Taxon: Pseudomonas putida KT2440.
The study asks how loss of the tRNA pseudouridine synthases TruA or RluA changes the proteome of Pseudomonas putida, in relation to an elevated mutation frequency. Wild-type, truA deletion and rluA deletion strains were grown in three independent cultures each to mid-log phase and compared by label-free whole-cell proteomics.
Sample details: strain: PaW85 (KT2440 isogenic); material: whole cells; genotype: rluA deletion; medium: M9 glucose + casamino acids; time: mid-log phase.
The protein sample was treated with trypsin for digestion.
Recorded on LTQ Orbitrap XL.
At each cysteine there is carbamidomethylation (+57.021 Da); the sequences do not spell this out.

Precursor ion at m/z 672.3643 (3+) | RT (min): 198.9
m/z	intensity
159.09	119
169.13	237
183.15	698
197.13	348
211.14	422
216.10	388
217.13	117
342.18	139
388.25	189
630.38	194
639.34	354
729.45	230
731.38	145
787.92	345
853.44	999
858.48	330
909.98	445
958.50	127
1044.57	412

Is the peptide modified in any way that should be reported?
Nope.

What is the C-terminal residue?
K, that is, lysine.

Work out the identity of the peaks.
m/z 388.25: y4
m/z 630.38: y6 +IE
m/z 729.45: y7 +V
m/z 858.48: y8 +E
m/z 1044.57: y9 +W
m/z 731.38: y13^2+
m/z 787.92: y14^2+ +I
m/z 853.44: y15^2+ +M
m/z 909.98: y16^2+ +I
m/z 958.50: y17^2+ +P
m/z 639.34: y17^3+
m/z 197.13: b2 +VP
m/z 169.13: a2
m/z 183.15: internal-PI-CO
m/z 211.14: internal-PI
m/z 342.18: internal-PIM
m/z 159.09: W immonium

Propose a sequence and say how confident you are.
VPIMIDSSKWEVIEAGLK, 0.99